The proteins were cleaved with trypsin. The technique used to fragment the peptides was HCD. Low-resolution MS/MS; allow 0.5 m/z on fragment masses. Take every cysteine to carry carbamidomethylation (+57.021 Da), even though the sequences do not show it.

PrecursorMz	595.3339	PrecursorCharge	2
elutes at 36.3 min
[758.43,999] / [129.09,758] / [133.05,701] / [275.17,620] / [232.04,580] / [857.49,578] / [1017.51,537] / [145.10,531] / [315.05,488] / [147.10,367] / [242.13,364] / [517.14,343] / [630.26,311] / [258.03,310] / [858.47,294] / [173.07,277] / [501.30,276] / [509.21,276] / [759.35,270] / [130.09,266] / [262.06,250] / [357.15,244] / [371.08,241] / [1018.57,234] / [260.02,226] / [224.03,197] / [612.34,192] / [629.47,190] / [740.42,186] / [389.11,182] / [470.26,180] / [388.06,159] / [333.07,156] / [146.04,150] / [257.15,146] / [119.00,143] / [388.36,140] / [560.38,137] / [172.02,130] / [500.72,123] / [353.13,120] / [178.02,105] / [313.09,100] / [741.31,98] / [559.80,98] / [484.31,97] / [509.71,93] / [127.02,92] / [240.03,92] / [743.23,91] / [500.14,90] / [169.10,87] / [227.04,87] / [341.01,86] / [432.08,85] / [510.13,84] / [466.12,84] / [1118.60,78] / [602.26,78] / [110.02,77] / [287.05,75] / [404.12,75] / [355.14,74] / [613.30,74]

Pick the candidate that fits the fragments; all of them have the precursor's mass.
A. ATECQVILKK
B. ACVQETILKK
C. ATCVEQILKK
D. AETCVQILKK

C, peptide ATCVEQILKK. b and y ions matched to peaks: 9 for A, 8 for B, 15 for C and 8 for D.

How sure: very strong, 99%
Identified fragments: y1-18 (129.09), a2 (145.10), y1 (147.10), b2 (173.07), y2-18 (257.15), y2 (275.17), b3-18 (315.05), b3 (333.07), y3 (388.36), a4 (404.12), b4 (432.08), y4-17 (484.31), y4 (501.30), y8^2+ (509.21), y9^2+ (559.80), y5-17 (612.34), y5-17 M+1 (613.30), y5 (629.47), y6-18 (740.42), y6-18 M+1 (741.31), y6 (758.43), y6 M+1 (759.35), y7 (857.49), y7 M+1 (858.47), y8 (1017.51), y8 M+1 (1018.57), y9 (1118.60)